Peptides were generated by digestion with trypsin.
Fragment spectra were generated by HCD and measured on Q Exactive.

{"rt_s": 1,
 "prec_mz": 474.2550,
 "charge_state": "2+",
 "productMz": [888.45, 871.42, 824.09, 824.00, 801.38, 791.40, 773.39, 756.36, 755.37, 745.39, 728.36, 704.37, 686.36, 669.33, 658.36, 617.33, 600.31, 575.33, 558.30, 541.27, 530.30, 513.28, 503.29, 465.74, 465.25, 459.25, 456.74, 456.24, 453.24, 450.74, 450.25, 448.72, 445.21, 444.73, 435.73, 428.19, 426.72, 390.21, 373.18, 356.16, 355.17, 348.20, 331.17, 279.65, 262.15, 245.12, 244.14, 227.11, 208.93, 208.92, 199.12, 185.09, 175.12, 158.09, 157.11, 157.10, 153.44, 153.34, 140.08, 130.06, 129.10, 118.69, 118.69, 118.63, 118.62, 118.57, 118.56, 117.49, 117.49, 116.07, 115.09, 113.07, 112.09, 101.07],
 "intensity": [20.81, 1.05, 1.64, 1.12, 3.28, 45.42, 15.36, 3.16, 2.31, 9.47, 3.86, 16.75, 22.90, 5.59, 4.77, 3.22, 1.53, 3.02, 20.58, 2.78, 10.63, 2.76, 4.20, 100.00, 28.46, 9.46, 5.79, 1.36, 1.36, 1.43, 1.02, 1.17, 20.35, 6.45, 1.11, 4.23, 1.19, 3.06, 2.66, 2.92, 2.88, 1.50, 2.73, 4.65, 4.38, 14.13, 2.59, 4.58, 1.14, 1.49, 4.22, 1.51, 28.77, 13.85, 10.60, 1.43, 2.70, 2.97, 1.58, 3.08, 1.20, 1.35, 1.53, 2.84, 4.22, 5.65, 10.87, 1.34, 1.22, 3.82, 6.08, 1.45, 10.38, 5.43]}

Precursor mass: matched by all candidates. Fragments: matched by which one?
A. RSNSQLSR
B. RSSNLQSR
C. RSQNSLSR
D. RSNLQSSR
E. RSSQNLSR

B
The matched b and y ions number 9 for A, 14 for B, 7 for C, 7 for D and 9 for E.

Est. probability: 99%
Explained peaks: imm. Q 101.07; imm. R-NH3 112.09; y1-H2O 157.11; y1-NH3 158.09; y1 175.12; b2-NH3 227.11; b2 244.14; y2-NH3 245.12; y2 262.15; b5++ 279.65; b3 331.17; y3-NH3 373.18; y3 390.21; b4-NH3 428.19; b4 445.21; precursor-H2O++ 465.25; precursor-NH3++ 465.74; y4 503.29; a5 530.30; b5-NH3 541.27; b5 558.30; y5-NH3 600.31; y5 617.33; a6 658.36; b6-NH3 669.33; b6 686.36; y6 704.37; a7 745.39; b7-H2O 755.37; b7-NH3 756.36; b7 773.39; y7 791.40